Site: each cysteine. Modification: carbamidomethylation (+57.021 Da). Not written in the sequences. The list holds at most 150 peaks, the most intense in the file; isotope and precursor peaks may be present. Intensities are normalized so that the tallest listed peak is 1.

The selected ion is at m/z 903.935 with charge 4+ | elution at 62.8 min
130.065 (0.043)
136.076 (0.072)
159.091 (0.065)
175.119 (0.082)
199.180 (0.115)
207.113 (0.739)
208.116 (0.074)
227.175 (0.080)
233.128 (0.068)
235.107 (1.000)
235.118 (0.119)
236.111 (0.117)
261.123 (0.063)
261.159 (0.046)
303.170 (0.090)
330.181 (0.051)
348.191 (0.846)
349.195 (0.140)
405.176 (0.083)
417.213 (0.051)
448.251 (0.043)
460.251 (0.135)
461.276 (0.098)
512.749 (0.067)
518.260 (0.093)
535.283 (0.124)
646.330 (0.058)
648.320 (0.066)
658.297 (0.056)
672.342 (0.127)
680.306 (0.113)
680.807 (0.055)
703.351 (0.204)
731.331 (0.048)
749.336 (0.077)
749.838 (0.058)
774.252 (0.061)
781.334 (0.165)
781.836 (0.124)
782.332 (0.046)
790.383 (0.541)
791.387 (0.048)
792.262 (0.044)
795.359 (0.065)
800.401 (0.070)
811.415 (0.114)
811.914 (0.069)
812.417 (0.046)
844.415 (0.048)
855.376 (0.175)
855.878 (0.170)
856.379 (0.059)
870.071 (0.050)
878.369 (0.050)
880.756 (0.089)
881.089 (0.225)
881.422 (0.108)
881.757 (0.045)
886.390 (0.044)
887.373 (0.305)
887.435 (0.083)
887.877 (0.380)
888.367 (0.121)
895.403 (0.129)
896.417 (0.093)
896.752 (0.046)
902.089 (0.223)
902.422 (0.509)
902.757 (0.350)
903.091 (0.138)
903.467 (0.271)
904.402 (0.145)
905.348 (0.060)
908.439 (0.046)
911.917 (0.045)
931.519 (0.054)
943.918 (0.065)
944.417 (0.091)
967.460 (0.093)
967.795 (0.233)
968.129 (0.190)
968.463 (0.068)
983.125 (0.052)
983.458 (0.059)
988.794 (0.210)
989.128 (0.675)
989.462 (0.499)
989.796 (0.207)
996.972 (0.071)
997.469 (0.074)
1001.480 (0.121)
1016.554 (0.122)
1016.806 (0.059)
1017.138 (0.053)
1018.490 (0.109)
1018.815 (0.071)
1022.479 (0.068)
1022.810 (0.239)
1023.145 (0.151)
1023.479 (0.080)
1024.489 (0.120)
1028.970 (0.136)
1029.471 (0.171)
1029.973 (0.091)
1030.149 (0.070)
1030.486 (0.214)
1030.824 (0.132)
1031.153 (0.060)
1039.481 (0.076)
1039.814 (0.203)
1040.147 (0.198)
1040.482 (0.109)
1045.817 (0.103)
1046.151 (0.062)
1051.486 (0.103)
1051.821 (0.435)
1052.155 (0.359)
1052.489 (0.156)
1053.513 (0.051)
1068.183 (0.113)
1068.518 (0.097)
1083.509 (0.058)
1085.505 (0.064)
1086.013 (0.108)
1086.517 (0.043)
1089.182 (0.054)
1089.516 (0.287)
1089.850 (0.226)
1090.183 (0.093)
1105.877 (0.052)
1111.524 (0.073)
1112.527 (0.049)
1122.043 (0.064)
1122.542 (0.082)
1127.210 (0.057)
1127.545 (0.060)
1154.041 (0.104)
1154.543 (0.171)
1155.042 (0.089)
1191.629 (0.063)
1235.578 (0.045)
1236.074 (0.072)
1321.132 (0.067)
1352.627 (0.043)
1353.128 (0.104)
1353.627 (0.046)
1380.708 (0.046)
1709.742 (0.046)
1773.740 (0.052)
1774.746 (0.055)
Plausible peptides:
1. SFLLSTPYPHYHLGLLPDSDM(ox)TSHSQHSTATR (prob. 99%)
Calculated monoisotopic mass: 3611.7103 Da | Cleavages seen: 23 of 31 | Precursor neutral mass: 3611.711 Da | Residues whose order the peaks leave open: S1-F2, P7-Y8, P9-H10, G14-L15, P17-D18, S19-D20, M21-T22, A30-T31
Fragment annotation: 136.076 [Y immonium], 175.119 [y1], 199.180 [internal LL-CO], 207.113 [a2], 208.116 [a2 M+1], 227.175 [internal LL], 233.128 [internal PY-CO], 235.107 [b2], 235.118 [internal PH], 236.111 [b2 M+1], 261.123 [internal PY], 261.159 [internal FL], 330.181 [b3-H2O], 348.191 [b3], 349.195 [b3 M+1], 448.251 [y4], 461.276 [b4], 512.749 [y9^2], 518.260 [y5-NH3], 535.283 [y5], 648.320 [internal PHYHL], 658.297 [internal PYPHY], 672.342 [y6], 680.306 [y12^2], 680.807 [y12^2 M+1], 749.336 [y14-CH4SO^2], 749.838 [y14-CH4SO^2 M+1], 781.334 [y14^2], 781.836 [y14^2 M+1], 782.332 [y14^2 M+2], 795.359 [internal PYPHYH], 800.401 [y7], 855.376 [y16-CH4SO^2], 855.878 [y16-CH4SO^2 M+1], 856.379 [y16-CH4SO^2 M+2], 878.369 [y16-H2O^2], 887.373 [y16^2], 887.435 [y8], 887.877 [y16^2 M+1], 902.089 [y24^3], 902.422 [y24^3 M+1], 902.757 [y24^3 M+2], 903.091 [y24^3 M+3], 911.917 [y17-CH4SO^2], 943.918 [y17^2], 944.417 [y17^2 M+1], 988.794 [y26^3], 989.128 [y26^3 M+1], 989.462 [y26^3 M+2], 989.796 [y26^3 M+3], 996.972 [y19-CH4SO^2], 997.469 [y19-CH4SO^2 M+1], 1022.479 [y27^3], 1022.810 [y27^3 M+1], 1023.145 [y27^3 M+2], 1023.479 [y27^3 M+3], 1024.489 [y9], 1028.970 [y19^2], 1029.471 [y19^2 M+1], 1029.973 [y19^2 M+2], 1051.486 [y28^3], 1053.513 [y20-CH4SO^2], 1085.505 [y20^2], 1086.013 [y20^2 M+1], 1086.517 [y20^2 M+2], 1089.182 [y29^3], 1089.516 [b29^3], 1089.850 [b29^3 M+1], 1090.183 [b29^3 M+2], 1111.524 [y10], 1112.527 [y10 M+1], 1122.043 [y21-CH4SO^2], 1122.542 [y21-CH4SO^2 M+1], 1154.041 [y21^2], 1154.543 [y21^2 M+1], 1155.042 [y21^2 M+2], 1235.578 [y22^2], 1236.074 [y22^2 M+1], 1352.627 [y24^2], 1353.128 [y24^2 M+1], 1353.627 [y24^2 M+2], 1709.742 [y16-CH4SO], 1773.740 [y16], 1774.746 [y16 M+1]

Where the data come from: In terms of species, the sample is from Mus musculus. Experimental condition: genotype: PSD95-GFP knock-in, Cre in CaMKII excitatory neurons; neuron type: excitatory; extract: GFP nanobody pull-down of PSD95 complexes. The peptides come from proteins digested with trypsin. Instrument and fragmentation method: LTQ, HCD.